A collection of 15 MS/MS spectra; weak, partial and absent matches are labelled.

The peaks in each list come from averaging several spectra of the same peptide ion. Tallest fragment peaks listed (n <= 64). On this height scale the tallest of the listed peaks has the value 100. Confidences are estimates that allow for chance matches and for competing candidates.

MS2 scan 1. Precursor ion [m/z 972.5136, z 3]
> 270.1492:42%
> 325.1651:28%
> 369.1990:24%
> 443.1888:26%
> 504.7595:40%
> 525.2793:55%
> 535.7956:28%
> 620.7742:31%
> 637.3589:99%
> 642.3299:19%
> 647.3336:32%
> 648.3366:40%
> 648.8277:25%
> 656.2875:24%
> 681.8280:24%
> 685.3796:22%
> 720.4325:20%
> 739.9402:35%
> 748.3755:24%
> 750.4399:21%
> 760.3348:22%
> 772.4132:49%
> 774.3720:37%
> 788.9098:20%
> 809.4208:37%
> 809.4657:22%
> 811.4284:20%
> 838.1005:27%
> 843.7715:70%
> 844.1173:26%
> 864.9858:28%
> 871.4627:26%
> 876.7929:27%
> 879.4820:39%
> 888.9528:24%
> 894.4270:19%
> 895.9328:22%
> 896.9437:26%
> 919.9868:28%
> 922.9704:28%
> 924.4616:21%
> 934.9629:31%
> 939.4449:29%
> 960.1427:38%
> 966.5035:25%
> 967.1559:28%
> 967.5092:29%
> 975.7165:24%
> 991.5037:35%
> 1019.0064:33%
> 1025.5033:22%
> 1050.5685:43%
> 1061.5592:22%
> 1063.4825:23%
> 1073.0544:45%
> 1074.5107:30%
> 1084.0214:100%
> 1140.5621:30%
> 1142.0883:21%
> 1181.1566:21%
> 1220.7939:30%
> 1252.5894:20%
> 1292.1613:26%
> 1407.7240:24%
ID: SLSVHLIEGIIDEVDSTVHVSWVQPR, 0.90
Mods: none; Share of listed intensity explained: 22%; Order not fixed by the main ion series: S1-S3, V4-L6, G9-D15, S16-V18, V20-R26
Fragment annotation: y8++ at 504.7595, b6+ at 637.3589, y11++ at 648.3366, y11++ isotope at 648.8277, b7+ at 750.4399, y7+ at 871.4627, y23+++ at 876.7929, b8+ at 879.4820, parent-H2O+++ at 966.5035, y8-NH3+ at 991.5037, y18++ at 1019.0064, y19-H2O++ at 1074.5107

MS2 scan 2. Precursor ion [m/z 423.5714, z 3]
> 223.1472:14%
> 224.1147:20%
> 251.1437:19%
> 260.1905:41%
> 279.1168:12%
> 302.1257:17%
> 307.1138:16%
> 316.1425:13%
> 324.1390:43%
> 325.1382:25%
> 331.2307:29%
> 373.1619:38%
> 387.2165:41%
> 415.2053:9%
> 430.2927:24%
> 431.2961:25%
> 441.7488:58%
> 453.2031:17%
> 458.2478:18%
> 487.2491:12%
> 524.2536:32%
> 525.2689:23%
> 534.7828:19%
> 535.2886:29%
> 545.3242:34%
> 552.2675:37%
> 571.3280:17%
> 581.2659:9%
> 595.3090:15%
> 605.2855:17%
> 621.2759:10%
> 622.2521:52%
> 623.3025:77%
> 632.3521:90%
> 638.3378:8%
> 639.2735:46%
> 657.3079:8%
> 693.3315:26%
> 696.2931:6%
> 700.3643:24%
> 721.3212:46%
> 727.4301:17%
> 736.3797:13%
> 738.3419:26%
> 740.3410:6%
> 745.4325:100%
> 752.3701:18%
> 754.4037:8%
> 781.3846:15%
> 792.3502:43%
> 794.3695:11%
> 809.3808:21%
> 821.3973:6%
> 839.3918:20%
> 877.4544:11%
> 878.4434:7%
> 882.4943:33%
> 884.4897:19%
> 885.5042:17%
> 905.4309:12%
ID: SIWHLSDVALK, 0.99
Mods: none; Share of listed intensity explained: 39%; Order not fixed by the main ion series: S1-I2, L10-K11
Fragment annotation: y2+ at 260.1905, internal SDV at 302.1257, internal LSD at 316.1425, y3+ at 331.2307, internal SDVA at 373.1619, y4+ at 430.2927, y8++ at 441.7488, internal HLSD at 453.2031, b4+ at 524.2536, y9++ at 534.7828, y5+ at 545.3242, y6+ at 632.3521, y7-H2O+ at 727.4301, y7+ at 745.4325, b7-H2O+ at 821.3973, b7+ at 839.3918, y8+ at 882.4943

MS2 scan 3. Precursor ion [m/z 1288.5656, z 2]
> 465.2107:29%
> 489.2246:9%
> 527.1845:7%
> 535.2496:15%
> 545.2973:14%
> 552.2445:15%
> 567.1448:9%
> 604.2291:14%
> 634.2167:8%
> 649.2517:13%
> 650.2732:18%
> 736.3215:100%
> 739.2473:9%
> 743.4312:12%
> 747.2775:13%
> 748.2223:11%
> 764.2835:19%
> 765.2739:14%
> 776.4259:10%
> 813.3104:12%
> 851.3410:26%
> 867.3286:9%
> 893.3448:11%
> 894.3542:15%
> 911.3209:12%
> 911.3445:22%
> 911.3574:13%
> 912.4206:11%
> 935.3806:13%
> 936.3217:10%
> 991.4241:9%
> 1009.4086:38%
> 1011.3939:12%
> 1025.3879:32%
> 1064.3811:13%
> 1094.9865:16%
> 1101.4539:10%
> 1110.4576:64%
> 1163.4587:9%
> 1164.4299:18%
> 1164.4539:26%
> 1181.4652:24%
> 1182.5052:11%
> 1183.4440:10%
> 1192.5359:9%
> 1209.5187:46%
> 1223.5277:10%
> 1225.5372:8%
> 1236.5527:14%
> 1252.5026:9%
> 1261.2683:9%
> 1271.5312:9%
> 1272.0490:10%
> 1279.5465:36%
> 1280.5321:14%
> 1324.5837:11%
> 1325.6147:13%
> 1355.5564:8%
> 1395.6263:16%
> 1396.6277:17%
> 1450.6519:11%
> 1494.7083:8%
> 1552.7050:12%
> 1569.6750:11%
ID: SATGATC(cam)DFNGVATLTGTDPSSGTC(cam)K, 0.99
Mods: carbamidomethylation on C7 and carbamidomethylation on C25; Share of listed intensity explained: 62%; Order not fixed by the main ion series: S1-A2, T3-A5, G17-T18, P20-S21, G23-K26
Fragment annotation: y4+ at 465.2107, b6+ at 489.2246, y5+ at 552.2445, b7+ at 649.2517, y7+ at 736.3215, b8+ at 764.2835, b8+ isotope at 765.2739, y8+ at 851.3410, b9-H2O+ at 893.3448, b9+ at 911.3574, y9-NH3+ at 935.3806, y10-H2O+ at 991.4241, y10+ at 1009.4086, b10+ at 1025.3879, b11-H2O+ at 1064.3811, y21++ at 1094.9865, y11+ at 1110.4576, b12-H2O+ at 1163.4587, b12-NH3+ at 1164.4539, b12+ at 1181.4652, y24++ at 1209.5187, y12+ at 1223.5277, y25-NH3++ at 1236.5527, b13+ at 1252.5026, parent-H2O++ at 1279.5465, y13+ at 1324.5837, y14+ at 1395.6263, y14+ isotope at 1396.6277, y15+ at 1494.7083

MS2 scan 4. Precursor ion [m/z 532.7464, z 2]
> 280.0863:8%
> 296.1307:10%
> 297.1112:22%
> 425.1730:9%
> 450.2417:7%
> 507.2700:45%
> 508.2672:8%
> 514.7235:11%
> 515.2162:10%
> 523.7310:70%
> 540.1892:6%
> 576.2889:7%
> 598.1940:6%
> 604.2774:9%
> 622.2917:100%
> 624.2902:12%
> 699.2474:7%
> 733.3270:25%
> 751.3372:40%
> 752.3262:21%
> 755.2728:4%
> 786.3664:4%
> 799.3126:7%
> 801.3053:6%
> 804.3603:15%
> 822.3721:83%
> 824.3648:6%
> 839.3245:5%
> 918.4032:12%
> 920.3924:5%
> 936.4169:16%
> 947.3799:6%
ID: QNAEN(deam)GTTTK, 0.99
Mods: deamidation on N5; Share of listed intensity explained: 80%; Order not fixed by the main ion series: T7-K10
Fragment annotation: b3-H2O+ at 296.1307, b3-NH3+ at 297.1112, b4-H2O+ at 425.1730, y4+ at 450.2417, y5+ at 507.2700, y5+ isotope at 508.2672, parent-H2O++ at 523.7310, b5-H2O+ at 540.1892, b6-NH3+ at 598.1940, y6-H2O+ at 604.2774, y6+ at 622.2917, b7-NH3+ at 699.2474, y7-H2O+ at 733.3270, y7+ at 751.3372, b8-H2O+ at 799.3126, y8-H2O+ at 804.3603, y8+ at 822.3721, y9+ at 936.4169

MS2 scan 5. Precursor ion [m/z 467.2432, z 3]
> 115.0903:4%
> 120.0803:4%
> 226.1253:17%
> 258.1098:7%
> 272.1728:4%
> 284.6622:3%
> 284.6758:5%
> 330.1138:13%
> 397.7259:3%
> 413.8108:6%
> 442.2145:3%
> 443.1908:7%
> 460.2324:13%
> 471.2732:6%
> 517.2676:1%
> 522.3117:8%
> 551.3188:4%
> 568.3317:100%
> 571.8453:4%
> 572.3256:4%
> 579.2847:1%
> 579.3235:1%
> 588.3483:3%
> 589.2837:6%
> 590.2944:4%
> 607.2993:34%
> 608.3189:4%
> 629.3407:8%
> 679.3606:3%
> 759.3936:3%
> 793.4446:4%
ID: QAM(ox)LFPQPAQPR, 0.90
Mods: oxidation on M3; Share of listed intensity explained: 78%; Order not fixed by the main ion series: Q1-L4, P6-Q7, A9-Q10, P11-R12
Fragment annotation: F immonium at 120.0803, internal PQ at 226.1253, y2+ at 272.1728, y5++ at 284.6622, b3-NH3+ at 330.1138, b4-H2O+ at 442.2145, b4-NH3+ at 443.1908, b4+ at 460.2324, y4+ at 471.2732, y5-NH3+ at 551.3188, y5+ at 568.3317, b5-H2O+ at 589.2837, b5-NH3+ at 590.2944, b5+ at 607.2993, y6-NH3+ at 679.3606, y7+ at 793.4446

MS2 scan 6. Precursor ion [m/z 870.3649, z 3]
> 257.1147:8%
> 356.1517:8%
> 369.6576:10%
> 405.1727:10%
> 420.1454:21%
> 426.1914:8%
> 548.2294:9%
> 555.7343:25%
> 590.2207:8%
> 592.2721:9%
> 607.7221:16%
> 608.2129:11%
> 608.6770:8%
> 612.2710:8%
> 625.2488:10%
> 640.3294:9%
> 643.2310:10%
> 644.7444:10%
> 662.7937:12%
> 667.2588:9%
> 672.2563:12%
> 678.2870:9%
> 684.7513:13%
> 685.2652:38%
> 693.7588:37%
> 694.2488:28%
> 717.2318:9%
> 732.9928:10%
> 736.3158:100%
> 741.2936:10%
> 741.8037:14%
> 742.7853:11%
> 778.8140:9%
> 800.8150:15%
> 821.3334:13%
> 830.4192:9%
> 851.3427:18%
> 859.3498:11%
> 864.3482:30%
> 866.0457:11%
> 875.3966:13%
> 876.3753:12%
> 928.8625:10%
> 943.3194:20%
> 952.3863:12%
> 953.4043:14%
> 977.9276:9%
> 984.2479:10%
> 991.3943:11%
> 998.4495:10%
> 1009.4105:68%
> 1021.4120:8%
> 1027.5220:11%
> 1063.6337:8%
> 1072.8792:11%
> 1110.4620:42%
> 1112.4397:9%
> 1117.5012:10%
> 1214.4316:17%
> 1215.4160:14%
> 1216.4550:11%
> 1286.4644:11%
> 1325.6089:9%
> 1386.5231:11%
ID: SGM(ox)GATC(cam)DFN(deam)GVATLTGTDPSSGTC(cam)K, 0.90
Mods: oxidation on M3, carbamidomethylation on C7, deamidation on N10 and carbamidomethylation on C25; Share of listed intensity explained: 43%; Order not fixed by the main ion series: S1-A5, T6-F9, N10-V12, P20-K26
Fragment annotation: b5-CH4SO+ at 356.1517, b5+ at 420.1454, y11++ at 555.7343, internal PSSGTC(cam) at 590.2207, y12++ at 612.2710, y13++ at 662.7937, y7+ at 736.3158, y8+ at 851.3427, parent-H2O+++ at 864.3482, b9+ at 943.3194, y9+ at 952.3863, y10-H2O+ at 991.3943, y10+ at 1009.4105, y11+ at 1110.4620, b12+ at 1214.4316, b12+ isotope at 1215.4160, b14+ at 1386.5231

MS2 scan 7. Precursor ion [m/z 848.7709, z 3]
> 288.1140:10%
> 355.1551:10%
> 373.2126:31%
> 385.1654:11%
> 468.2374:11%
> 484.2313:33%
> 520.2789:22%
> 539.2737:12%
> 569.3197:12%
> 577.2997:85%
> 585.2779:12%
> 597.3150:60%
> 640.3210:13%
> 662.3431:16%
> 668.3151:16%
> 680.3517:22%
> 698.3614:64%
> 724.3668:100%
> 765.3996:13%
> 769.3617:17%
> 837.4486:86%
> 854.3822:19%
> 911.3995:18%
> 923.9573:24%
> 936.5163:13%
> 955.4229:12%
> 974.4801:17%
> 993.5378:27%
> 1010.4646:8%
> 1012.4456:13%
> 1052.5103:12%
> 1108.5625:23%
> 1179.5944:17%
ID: TDAPVITPQELAEADGVLFGFPTR, 0.99
Mods: none; Share of listed intensity explained: 84%; Order not fixed by the main ion series: T1-A3, P8-E10, L11-E13, P22-R24
Fragment annotation: b3+ at 288.1140, internal PQE at 355.1551, y3+ at 373.2126, b4+ at 385.1654, internal PQEL at 468.2374, b5+ at 484.2313, y4+ at 520.2789, internal PQELA at 539.2737, a6+ at 569.3197, y5+ at 577.2997, b6+ at 597.3150, internal PQELAE at 668.3151, b7-H2O+ at 680.3517, b7+ at 698.3614, y6+ at 724.3668, y7+ at 837.4486, y17++ at 923.9573, y8+ at 936.5163, y18++ at 974.4801, y9+ at 993.5378, b10+ at 1052.5103, y10+ at 1108.5625, y11+ at 1179.5944

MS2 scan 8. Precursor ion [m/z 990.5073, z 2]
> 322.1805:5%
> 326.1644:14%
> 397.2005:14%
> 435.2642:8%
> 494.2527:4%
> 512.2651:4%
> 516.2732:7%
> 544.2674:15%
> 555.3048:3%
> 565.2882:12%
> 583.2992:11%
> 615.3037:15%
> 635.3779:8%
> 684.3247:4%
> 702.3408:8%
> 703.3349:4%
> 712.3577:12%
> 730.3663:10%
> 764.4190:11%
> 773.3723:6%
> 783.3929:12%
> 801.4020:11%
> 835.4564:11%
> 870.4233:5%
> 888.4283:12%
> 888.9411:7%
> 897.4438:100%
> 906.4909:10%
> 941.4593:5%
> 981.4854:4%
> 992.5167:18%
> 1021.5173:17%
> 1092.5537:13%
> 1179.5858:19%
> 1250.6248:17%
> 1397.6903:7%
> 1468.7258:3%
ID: SVPLDAFASADAAETVLFR, 0.99
Mods: none; Share of listed intensity explained: 88%; Order not fixed by the main ion series: S1-V2, P3-D5, T15-V16, F18-R19
Fragment annotation: y2+ at 322.1805, internal PLD at 326.1644, internal PLDA at 397.2005, y3+ at 435.2642, b5-H2O+ at 494.2527, b5+ at 512.2651, internal PLDAF at 544.2674, a6+ at 555.3048, b6-H2O+ at 565.2882, b6+ at 583.2992, internal PLDAFA at 615.3037, y5+ at 635.3779, b7-H2O+ at 712.3577, b7+ at 730.3663, y6+ at 764.4190, b8-H2O+ at 783.3929, b8+ at 801.4020, y7+ at 835.4564, b9-H2O+ at 870.4233, b9+ at 888.4283, y17++ at 897.4438, y8+ at 906.4909, b10-H2O+ at 941.4593, parent-H2O++ at 981.4854, y9+ at 1021.5173, y10+ at 1092.5537, y11+ at 1179.5858, y12+ at 1250.6248, y13+ at 1397.6903, y14+ at 1468.7258

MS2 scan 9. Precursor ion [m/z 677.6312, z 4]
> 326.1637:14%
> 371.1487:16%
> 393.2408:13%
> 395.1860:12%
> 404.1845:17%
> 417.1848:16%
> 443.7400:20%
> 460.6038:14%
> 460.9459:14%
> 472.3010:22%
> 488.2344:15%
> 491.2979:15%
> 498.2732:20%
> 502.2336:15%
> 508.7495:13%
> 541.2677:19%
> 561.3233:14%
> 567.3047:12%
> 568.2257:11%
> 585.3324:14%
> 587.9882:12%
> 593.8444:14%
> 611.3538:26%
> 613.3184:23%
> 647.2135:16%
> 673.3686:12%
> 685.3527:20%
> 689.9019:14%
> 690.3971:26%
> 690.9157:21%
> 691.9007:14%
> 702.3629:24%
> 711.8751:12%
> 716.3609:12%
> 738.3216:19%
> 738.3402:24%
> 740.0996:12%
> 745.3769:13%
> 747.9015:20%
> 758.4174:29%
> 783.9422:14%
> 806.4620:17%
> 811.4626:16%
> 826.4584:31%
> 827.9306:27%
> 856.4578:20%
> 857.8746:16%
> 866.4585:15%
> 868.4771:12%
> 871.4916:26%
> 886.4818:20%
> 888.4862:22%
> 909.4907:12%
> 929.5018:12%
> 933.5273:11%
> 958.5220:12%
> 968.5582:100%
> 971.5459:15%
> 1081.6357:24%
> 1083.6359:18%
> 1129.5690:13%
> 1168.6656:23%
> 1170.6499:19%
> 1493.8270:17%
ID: SIVVTSDLAAVSADPISLPLFIHSVR, 0.90
Mods: none; Share of listed intensity explained: 35%; Order not fixed by the main ion series: S1-D7, L8-A9, A10-V11, S12-A13, P15-I16, H23-R26
Fragment annotation: internal DPI at 326.1637, internal SADP at 371.1487, y4+ at 498.2732, y5+ at 611.3538, parent-NH3++++ at 673.3686, y12++ at 689.9019, b7+ at 702.3629, y6+ at 758.4174, y15++ at 826.4584, b9-H2O+ at 868.4771, y7+ at 871.4916, b9+ at 886.4818, y8+ at 968.5582, y9+ at 1081.6357, y10+ at 1168.6656, y13+ at 1493.8270

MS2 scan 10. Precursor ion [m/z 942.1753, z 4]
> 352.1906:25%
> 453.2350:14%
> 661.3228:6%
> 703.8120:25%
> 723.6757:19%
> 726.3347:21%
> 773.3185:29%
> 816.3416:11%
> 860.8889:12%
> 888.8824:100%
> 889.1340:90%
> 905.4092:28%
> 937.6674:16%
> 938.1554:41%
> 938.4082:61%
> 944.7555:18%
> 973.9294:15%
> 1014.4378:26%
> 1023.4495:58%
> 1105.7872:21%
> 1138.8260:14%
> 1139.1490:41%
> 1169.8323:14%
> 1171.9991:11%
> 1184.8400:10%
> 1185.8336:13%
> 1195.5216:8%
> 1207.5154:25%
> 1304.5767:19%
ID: TLHTDSAYTGFLAAHDNETPMSTGDNLDDHFMLK, 0.60
Fragment annotation: b3+ at 352.1906, b4+ at 453.2350, b7+ at 726.3347, y15++ at 860.8889, y7+ at 905.4092, parent-H2O++++ at 937.6674, b19-H2O++ at 1014.4378, b19++ at 1023.4495, y31+++ at 1138.8260, y31+++ isotope at 1139.1490, b22-H2O++ at 1171.9991, y11+ at 1304.5767

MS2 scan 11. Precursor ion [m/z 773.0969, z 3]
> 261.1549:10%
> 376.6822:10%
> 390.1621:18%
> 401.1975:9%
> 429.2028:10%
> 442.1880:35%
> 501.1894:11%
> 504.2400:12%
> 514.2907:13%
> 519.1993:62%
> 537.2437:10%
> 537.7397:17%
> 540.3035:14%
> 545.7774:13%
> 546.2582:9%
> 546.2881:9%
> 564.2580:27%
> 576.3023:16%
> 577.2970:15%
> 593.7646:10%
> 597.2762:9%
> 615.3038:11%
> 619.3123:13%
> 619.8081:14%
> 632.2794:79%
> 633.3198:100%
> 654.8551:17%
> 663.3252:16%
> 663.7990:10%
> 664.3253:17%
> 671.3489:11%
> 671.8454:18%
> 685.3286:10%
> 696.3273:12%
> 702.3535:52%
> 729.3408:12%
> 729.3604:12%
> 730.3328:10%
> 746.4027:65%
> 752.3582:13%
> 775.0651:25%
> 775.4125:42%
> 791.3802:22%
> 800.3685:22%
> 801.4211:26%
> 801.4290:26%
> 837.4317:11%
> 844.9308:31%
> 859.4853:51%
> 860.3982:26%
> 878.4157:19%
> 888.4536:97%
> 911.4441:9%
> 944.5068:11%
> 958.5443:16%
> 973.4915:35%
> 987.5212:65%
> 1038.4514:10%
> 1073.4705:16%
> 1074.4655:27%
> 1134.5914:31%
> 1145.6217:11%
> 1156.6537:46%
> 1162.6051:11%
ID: TLYDAVQSIK(ac)PTVLIGTSGVGR, 0.90
Mods: acetylation on K10; Share of listed intensity explained: 32%; Protein's organism: Zea mays; Order not fixed by the main ion series: T1-A5, I9-K10, P11-T12, T17-R22
Fragment annotation: b5+ at 564.2580, y6+ at 576.3023, y7-H2O+ at 615.3038, y7+ at 633.3198, b6+ at 663.3252, b12-H2O++ at 671.3489, b12-NH3++ at 671.8454, y8+ at 746.4027, b7+ at 791.3802, y9+ at 859.4853, b8-H2O+ at 860.3982, b8+ at 878.4157, y10+ at 958.5443, b9-H2O+ at 973.4915, y12+ at 1156.6537

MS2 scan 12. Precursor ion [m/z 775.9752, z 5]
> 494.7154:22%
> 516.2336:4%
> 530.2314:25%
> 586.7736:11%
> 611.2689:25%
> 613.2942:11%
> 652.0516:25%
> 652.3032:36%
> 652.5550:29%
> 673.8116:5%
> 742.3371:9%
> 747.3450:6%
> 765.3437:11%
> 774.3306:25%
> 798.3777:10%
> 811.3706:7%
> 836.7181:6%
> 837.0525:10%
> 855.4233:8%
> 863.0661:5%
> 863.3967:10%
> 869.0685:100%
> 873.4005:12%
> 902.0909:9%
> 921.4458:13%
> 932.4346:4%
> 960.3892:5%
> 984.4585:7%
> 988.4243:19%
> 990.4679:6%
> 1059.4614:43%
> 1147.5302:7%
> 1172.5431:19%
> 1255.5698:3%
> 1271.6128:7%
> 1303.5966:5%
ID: SEHSAVYVDALVPDVGGNSHPELDKFQELEAHTER, 0.90
Mods: none; Share of listed intensity explained: 71%; Order not fixed by the main ion series: S1-V6, G16-H20, P21-Q27, A31-R35
Fragment annotation: b9++ at 494.7154, b10++ at 530.2314, b11++ at 586.7736, b6+ at 611.2689, y5+ at 613.2942, y6+ at 742.3371, b7+ at 774.3306, y21+++ at 798.3777, y22+++ at 836.7181, y22+++ isotope at 837.0525, y7+ at 855.4233, y23+++ at 869.0685, b8+ at 873.4005, y24+++ at 902.0909, y15++ at 921.4458, y8+ at 984.4585, b9+ at 988.4243, b10+ at 1059.4614, y20++ at 1147.5302, b11+ at 1172.5431, b12+ at 1271.6128

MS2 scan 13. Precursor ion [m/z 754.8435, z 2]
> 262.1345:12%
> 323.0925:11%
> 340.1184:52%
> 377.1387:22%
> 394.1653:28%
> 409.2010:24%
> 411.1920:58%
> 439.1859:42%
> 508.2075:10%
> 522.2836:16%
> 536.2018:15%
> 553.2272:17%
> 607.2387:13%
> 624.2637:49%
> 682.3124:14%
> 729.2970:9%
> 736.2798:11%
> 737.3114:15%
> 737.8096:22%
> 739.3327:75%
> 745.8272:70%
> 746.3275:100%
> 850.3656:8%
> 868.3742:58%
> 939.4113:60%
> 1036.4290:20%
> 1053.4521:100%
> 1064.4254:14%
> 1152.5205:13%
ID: QNNVNAEGC(cam)LFDK, 0.99
Mods: carbamidomethylation on C9; Share of listed intensity explained: 78%; Protein's organism: Zea mays; Order not fixed by the main ion series: Q1-N3, D12-K13
Fragment annotation: y2+ at 262.1345, b3-NH3+ at 340.1184, y3+ at 409.2010, b4-NH3+ at 439.1859, y4+ at 522.2836, internal C(cam)LFD at 536.2018, b5-NH3+ at 553.2272, b6-NH3+ at 624.2637, y5+ at 682.3124, y6+ at 739.3327, parent-H2O++ at 745.8272, parent-H2O++ isotope at 746.3275, y7-H2O+ at 850.3656, y7+ at 868.3742, y8+ at 939.4113, y9-NH3+ at 1036.4290, y9+ at 1053.4521, y10+ at 1152.5205

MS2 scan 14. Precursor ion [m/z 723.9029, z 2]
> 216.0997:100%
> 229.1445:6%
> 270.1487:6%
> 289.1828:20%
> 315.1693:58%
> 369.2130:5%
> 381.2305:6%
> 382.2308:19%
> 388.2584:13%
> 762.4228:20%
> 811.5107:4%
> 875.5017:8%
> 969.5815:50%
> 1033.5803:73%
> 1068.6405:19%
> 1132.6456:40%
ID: TNVVGTLNM(ox)LGLAK, 0.90
Mods: oxidation on M9; Share of listed intensity explained: 86%; Order not fixed by the main ion series: T1-N2, G5-T6, N8-L10, G11-K14
Fragment annotation: b2+ at 216.0997, b3+ at 315.1693, y4+ at 388.2584, y7+ at 762.4228, y8-CH4SO+ at 811.5107, y8+ at 875.5017, y10-CH4SO+ at 969.5815, y10+ at 1033.5803, y11-CH4SO+ at 1068.6405, y11+ at 1132.6456

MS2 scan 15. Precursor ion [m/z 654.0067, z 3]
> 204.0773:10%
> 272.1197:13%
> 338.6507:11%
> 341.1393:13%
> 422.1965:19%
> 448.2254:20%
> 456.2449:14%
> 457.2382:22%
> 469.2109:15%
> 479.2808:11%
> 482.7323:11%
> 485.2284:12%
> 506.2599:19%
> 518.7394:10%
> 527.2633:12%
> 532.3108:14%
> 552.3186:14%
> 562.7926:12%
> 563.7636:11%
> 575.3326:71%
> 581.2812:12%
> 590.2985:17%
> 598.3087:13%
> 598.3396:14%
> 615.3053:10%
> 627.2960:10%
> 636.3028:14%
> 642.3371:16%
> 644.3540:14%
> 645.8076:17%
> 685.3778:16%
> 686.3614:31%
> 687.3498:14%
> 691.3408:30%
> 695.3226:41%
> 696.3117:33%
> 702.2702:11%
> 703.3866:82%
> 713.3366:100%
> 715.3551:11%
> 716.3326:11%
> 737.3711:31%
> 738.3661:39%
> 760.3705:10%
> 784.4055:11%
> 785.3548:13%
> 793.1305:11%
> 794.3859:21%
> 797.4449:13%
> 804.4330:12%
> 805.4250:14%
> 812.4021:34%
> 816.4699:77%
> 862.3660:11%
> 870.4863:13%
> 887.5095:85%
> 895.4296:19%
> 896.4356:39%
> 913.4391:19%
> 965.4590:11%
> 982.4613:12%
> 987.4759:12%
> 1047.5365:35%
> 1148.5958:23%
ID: QLQDLDVTC(cam)ALQSELVK, 0.99
Mods: carbamidomethylation on C9; Share of listed intensity explained: 54%; Order not fixed by the main ion series: Q1-D4, S13-K17
Fragment annotation: a4+ at 457.2382, b4+ at 485.2284, y5+ at 575.3326, b5-NH3+ at 581.2812, b5+ at 598.3087, y6-H2O+ at 685.3778, y6-NH3+ at 686.3614, b6-H2O+ at 695.3226, b6-NH3+ at 696.3117, y6+ at 703.3866, b6+ at 713.3366, a7+ at 784.4055, b7-H2O+ at 794.3859, b7+ at 812.4021, y7+ at 816.4699, y8-NH3+ at 870.4863, y8+ at 887.5095, b8-H2O+ at 895.4296, b8+ at 913.4391, y9+ at 1047.5365, y10+ at 1148.5958

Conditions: Species sampled: Zea mays. Dissociation method: CID.